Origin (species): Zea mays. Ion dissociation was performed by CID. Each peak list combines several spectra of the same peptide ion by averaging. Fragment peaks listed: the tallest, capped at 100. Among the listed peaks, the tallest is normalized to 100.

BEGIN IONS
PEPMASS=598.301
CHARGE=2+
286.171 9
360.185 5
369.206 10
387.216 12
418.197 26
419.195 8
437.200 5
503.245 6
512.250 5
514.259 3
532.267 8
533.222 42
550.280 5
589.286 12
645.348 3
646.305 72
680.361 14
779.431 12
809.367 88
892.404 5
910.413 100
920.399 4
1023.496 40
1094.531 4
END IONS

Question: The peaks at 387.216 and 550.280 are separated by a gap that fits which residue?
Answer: A difference of 163.064 is observed; it matches tyrosine (Y), residue mass 163.063.

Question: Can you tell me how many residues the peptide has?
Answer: 11 residues long.

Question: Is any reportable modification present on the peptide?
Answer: None to report.

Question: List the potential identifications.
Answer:
1) TALTYLDGEGR | confident, 99%

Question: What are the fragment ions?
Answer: y4 418.197, y5 533.222, y6 646.305, y7 809.367, y8 910.413, y9 1023.496, y9^2+ 512.250, y10 1094.531, b3 286.171, b4 387.216, b5 550.280, y8-H2O 892.404, y9-H2O^2+ 503.245, b4-H2O 369.206, b5-H2O 532.267, b6-H2O 645.348, p-H2O^2+ 589.286, y4 isotope 419.195

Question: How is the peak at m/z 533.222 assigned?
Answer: The m/z 533.222 peak is y5, meaning the last 5 residues (DGEGR), charge 1+.

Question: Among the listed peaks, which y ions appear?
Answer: y4, y5, y6, y7, y8, y9 and y10.

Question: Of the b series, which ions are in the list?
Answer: b3, b4 and b5.